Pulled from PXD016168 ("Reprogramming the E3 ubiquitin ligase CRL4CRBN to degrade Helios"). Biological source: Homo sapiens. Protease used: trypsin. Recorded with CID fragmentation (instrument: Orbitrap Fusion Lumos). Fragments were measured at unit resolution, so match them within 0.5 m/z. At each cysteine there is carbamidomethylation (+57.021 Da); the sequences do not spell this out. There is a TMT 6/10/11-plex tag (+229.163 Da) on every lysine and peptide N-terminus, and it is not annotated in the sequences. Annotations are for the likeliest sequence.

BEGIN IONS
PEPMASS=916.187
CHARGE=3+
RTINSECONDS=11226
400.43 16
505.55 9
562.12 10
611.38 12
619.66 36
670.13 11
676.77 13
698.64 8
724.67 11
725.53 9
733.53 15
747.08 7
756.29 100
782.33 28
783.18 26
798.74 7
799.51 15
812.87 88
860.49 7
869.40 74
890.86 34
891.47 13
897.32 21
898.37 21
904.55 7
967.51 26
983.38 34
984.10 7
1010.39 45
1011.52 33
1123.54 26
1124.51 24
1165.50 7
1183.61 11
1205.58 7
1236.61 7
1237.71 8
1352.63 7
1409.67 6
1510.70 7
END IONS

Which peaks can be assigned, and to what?
y7 (782.33) | y8 +D (897.32) | y9 +I (1010.39) | y10 +I (1123.54) | y11 +I (1236.61) | y12 2+ +D (676.77) | y15 2+ +DTG (812.87) | y16 2+ +L (869.40) | b3 +KLV (799.51) | b3 2+ (400.43) | b5 2+ +PL (505.55) | b7 +LD (1237.71) | b7 2+ (619.66) | b8 2+ +T (670.13) | b9 2+ +G (698.64) | b10 2+ +D (756.29) | b14 2+ (983.38) | b19 2+ (1205.58) | b6 2+ or y10 2+ (562.12) | y9 isotope (1011.52)

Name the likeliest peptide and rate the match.
KLVPLLDTGDIIIDGGNSEYR, probability 99%

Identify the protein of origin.
6-phosphogluconate dehydrogenase, decarboxylating (PGD, P52209), residues 87 to 107.

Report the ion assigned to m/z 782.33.
For m/z 782.33, the assignment is y7: the last 7 residues (GGNSEYR), charge 1+.

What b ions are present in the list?
b3, b5, b7, b8, b9, b10, b14 and b19.